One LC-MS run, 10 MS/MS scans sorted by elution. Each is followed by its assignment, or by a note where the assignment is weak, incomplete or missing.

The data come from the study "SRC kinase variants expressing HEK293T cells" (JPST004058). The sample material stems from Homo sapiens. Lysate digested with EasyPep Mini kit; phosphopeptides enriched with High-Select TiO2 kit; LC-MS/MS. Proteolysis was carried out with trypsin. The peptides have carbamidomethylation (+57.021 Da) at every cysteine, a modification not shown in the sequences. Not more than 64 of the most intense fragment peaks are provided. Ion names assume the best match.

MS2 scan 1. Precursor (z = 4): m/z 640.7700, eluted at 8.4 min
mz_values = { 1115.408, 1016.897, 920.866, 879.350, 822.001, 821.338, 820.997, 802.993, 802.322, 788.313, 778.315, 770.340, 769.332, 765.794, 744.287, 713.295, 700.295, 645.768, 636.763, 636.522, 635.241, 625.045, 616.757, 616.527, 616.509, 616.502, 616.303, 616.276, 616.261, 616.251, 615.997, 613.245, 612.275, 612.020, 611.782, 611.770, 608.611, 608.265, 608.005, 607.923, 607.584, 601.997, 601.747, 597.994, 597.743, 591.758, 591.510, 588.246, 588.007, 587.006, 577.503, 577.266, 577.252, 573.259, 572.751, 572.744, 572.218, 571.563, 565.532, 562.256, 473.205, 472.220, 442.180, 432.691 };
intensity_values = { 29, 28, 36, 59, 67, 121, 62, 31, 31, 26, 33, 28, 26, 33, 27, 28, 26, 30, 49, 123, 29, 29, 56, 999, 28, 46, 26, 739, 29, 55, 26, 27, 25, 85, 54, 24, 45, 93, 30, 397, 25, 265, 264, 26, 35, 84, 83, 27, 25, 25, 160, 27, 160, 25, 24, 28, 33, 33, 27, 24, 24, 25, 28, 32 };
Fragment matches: 442.180 is y10+++, 601.747 is y22++++, 601.997 is y22++++ 13C, 613.245 is y4, 615.997 is y23++++, 616.251 is y23++++ 13C, 616.276 is parent-H3PO4++++, 636.522 is parent-NH3++++, 820.997 is y23+++, 821.338 is y23+++ 13C, 920.866 is y16++, 1115.408 is b22++
Ranked matches:
  VGPGNHGTEGSGGERHSDTDS[+79.9663]DRR, speculative, 25%
  VGPGNHGTEGS[+79.9663]GGERHSDTDSDRR, speculative, 15%
  VGPGNHGTEGSGGERHS[+79.9663]DTDSDRR, speculative, 15%
  other, tentative, 45%

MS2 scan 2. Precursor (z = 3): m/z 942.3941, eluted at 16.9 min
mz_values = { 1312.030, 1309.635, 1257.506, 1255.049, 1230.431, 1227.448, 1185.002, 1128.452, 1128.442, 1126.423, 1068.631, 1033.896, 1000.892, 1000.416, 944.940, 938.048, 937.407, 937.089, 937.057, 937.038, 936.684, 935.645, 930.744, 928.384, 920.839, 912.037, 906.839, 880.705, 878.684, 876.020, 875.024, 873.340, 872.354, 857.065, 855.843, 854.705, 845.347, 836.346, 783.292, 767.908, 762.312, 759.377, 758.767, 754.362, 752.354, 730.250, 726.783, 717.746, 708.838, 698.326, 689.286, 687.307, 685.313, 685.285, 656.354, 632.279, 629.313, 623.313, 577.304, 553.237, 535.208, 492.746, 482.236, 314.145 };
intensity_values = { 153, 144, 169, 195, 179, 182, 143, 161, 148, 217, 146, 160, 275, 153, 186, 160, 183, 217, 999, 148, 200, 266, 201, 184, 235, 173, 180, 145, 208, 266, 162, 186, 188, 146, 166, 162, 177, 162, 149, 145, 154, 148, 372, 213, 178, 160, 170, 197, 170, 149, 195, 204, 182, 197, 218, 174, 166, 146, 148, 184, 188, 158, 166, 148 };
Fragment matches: 314.145 is b3, 553.237 is b5-NH3, 577.304 is y6, 698.326 is b6, 730.250 is y12++, 752.354 is b14++, 758.767 is y13++, 937.407 is b8-NH3, 1128.452 is y20++, 1309.635 is b12, 1312.030 is y23-NH3++
Ranked matches:
  GQQQQQQQQGAVGHGY[+79.9663]Y[+79.9663]MAGGTSQK, good, 85%
  other, speculative, 15%
Intensity explained: 16%; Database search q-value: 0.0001

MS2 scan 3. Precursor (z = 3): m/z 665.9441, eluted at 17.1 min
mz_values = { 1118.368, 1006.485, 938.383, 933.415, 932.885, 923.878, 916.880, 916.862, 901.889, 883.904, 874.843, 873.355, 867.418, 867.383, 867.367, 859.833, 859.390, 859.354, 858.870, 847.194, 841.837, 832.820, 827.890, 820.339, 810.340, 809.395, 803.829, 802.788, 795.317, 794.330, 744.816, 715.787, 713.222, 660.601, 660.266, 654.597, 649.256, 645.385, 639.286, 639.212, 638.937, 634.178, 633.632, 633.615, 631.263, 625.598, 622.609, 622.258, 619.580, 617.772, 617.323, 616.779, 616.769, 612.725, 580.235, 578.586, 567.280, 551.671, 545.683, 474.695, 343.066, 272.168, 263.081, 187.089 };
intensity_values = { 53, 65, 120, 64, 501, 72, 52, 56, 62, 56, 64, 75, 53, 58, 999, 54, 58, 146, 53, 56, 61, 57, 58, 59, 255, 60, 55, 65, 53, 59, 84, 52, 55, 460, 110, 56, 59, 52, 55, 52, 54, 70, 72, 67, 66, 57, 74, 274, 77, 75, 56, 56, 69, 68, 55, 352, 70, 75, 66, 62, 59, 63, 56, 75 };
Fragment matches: 622.258 is y15+++, 660.266 is parent-NH3+++, 744.816 is y11-NH3++, 802.788 is b13-NH3++, 810.340 is y13++, 858.870 is y14-NH3++, 867.367 is y14++, 923.878 is y15-H2O++, 932.885 is y15++, 1006.485 is y8-H2O, 1118.368 is b9-NH3
Ranked matches:
  MMNGGHY[+79.9663]TYSENRVEK, tentative, 40%
  MMNGGHYTY[+79.9663]SENRVEK, speculative, 15%
  other, tentative, 45%

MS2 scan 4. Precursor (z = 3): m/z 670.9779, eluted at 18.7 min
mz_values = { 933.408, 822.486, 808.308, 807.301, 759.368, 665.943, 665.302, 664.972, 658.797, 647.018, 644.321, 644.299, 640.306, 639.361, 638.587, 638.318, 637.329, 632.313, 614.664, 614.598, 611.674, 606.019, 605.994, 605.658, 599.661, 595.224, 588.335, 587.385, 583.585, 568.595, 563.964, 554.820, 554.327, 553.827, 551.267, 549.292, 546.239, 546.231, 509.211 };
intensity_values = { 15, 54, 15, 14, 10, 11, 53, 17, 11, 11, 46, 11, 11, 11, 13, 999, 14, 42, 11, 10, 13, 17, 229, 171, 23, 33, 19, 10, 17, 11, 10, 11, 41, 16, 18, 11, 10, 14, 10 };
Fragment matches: 546.239 is b9-H3PO4++, 553.827 is y10++, 588.335 is y11-H3PO4++, 595.224 is b9++, 637.329 is y11++, 638.318 is parent-H3PO4+++, 640.306 is b6-H3PO4, 658.797 is b12-H3PO4++, 664.972 is parent-H2O+++, 665.302 is parent-NH3+++, 759.368 is y13++, 807.301 is b7-H3PO4, 808.308 is b7-H3PO4 13C, 822.486 is y8
Ranked matches:
  AVS[+79.9663]REDS[+79.9663]QRPGAHLTVK, good, 90%
Intensity explained: 62%; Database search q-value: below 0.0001

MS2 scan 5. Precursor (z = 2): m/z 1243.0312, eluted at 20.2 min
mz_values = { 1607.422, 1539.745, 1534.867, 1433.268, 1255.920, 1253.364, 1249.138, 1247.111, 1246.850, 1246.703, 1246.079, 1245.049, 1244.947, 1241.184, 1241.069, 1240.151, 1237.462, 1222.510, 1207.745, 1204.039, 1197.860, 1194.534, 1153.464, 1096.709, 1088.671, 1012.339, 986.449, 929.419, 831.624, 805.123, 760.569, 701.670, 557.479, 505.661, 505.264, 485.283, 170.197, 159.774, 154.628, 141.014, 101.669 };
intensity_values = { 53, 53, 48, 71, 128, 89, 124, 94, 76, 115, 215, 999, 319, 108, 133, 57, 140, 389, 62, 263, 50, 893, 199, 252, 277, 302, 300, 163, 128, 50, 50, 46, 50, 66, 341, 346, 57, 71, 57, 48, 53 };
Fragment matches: 485.283 is y4, 986.449 is y8, 1153.464 is y9
Ranked matches:
  SREQSSEAAETGVS[+79.9663]ENEENPVR, speculative, 25%
  S[+79.9663]REQSSEAAETGVSENEENPVR, speculative, 15%
  SREQSS[+79.9663]EAAETGVSENEENPVR, speculative, 5%
  SREQS[+79.9663]SEAAETGVSENEENPVR, speculative, 5%
  other, tentative, 50%

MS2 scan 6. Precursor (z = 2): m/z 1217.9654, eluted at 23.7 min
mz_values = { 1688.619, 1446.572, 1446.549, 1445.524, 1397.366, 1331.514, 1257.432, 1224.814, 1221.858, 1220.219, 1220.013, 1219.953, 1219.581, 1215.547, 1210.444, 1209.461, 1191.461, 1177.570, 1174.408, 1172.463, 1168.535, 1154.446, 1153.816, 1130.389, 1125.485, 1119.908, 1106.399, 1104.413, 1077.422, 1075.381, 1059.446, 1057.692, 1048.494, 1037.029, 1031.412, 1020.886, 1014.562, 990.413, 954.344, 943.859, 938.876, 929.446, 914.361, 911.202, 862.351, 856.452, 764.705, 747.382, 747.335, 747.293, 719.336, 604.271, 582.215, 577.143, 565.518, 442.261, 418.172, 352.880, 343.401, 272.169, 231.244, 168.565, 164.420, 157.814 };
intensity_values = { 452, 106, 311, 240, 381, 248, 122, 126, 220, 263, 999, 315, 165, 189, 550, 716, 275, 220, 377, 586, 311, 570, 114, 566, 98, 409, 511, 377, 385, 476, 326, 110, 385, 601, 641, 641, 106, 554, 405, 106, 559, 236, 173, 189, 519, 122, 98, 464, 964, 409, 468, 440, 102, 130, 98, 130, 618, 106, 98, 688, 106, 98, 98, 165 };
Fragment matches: 272.169 is y2, 719.336 is a7, 747.335 is b7, 990.413 is y8, 1075.381 is y17++, 1104.413 is b9, 1209.461 is parent-NH3++, 1331.514 is y11, 1445.524 is b12, 1688.619 is y13
Ranked matches:
  VSVCAETY[+79.9663]NPDEEEEDTDPR, good, 90%
Intensity explained: 24%; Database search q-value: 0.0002

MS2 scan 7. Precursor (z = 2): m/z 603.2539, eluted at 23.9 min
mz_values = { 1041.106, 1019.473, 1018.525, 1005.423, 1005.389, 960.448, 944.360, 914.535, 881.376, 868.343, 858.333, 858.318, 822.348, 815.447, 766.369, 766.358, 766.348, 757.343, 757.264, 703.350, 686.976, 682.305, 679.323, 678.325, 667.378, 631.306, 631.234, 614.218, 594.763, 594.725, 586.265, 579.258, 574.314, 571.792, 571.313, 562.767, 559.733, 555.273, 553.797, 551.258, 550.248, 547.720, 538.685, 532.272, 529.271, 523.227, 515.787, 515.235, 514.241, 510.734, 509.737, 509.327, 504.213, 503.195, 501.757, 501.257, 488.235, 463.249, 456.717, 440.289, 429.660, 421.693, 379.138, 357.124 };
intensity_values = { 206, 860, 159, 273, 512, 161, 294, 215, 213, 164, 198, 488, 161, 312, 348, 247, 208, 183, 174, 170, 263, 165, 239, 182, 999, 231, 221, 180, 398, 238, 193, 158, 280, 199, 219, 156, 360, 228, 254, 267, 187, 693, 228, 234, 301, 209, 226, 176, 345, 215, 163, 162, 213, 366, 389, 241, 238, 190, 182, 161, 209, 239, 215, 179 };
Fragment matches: 379.138 is y5++, 429.660 is y6++, 503.195 is y7++, 514.241 is y4, 559.733 is y8++, 757.264 is y5, 858.318 is y6, 944.360 is b7, 1005.389 is y7
Ranked matches:
  SLFTY[+79.9663]HDSR, firm, 99%
Intensity explained: 17%; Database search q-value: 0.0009

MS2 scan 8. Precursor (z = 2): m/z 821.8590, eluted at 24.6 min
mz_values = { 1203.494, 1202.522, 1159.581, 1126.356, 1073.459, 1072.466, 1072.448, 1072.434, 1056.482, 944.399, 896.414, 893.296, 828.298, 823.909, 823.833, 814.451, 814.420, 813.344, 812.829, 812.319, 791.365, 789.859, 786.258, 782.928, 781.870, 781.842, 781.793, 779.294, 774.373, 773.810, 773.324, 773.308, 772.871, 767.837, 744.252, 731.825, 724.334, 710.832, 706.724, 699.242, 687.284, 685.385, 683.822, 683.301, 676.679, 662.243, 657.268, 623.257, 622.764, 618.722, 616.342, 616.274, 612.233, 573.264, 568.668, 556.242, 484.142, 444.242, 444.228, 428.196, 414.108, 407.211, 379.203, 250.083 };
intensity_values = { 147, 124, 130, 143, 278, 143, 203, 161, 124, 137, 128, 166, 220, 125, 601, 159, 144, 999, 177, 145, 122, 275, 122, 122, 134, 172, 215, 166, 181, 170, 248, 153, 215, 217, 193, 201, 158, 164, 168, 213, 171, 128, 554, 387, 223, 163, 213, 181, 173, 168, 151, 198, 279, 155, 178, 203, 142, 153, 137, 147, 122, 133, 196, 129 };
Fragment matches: 484.142 is b3, 616.342 is y6, 772.871 is parent-H3PO4++, 789.859 is parent-CH4SO++, 813.344 is parent-NH3++, 1159.581 is y11
Ranked matches:
  CRS[+79.9663]PGM[+15.9949]LEPLGSSR, tentative, 60%
  other, tentative, 40%

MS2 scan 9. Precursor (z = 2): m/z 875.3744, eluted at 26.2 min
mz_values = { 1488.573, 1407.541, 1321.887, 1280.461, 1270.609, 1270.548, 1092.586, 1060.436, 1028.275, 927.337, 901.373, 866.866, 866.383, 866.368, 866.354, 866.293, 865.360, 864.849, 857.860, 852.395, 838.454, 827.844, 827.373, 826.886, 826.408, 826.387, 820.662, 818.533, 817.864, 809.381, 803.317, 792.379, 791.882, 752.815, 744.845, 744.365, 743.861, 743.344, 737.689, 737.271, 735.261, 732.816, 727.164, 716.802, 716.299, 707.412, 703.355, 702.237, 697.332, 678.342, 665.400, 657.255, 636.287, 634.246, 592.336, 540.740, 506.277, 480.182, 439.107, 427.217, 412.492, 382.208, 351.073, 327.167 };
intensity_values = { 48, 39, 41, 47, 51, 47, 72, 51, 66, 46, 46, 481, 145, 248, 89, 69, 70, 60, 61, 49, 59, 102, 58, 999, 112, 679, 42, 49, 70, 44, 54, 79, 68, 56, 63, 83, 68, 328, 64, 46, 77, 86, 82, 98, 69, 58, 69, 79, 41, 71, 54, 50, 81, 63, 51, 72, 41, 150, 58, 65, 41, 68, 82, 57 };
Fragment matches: 382.208 is b4-H3PO4, 427.217 is internal PEVT, 480.182 is b4, 592.336 is b6-H3PO4, 735.261 is y5, 743.344 is y12++, 791.882 is y13++, 792.379 is y13++ 13C, 826.387 is parent-H3PO4++, 826.886 is parent-H3PO4++ 13C, 866.368 is parent-H2O++, 866.866 is parent-NH3++, 1060.436 is y8, 1270.548 is y10
Ranked matches:
  S[+79.9663]PSKPLPEVTDEY[+79.9663]K, good, 85%
  other, speculative, 15%
Intensity explained: 51%; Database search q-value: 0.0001

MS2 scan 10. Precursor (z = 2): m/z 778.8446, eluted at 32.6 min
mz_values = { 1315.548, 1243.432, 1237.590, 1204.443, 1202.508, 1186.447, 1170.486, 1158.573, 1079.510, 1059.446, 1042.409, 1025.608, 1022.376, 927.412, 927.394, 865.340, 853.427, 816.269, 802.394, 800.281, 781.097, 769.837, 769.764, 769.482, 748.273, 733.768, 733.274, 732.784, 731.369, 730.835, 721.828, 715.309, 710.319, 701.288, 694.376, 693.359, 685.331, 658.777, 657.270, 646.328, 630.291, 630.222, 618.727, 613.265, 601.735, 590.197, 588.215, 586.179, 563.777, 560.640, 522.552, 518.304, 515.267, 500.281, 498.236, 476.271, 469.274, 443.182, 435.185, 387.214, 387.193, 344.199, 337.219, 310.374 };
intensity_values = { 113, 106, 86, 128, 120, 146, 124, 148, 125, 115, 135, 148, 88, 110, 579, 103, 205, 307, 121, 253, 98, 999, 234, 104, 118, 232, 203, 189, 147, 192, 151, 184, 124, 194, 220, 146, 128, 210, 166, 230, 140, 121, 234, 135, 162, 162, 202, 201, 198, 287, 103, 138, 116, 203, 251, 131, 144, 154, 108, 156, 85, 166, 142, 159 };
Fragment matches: 337.219 is b3-H2O, 387.193 is y3, 498.236 is b4-NH3, 500.281 is y4, 515.267 is b4, 601.735 is y9++, 613.265 is b5-NH3, 630.291 is b5, 710.319 is b6-NH3, 769.837 is parent-H2O++, 927.394 is y7, 1042.409 is y8, 1170.486 is b9, 1315.548 is y10
Ranked matches:
  QLICDPSY[+79.9663]IPDR, firm, 98%
Intensity explained: 29%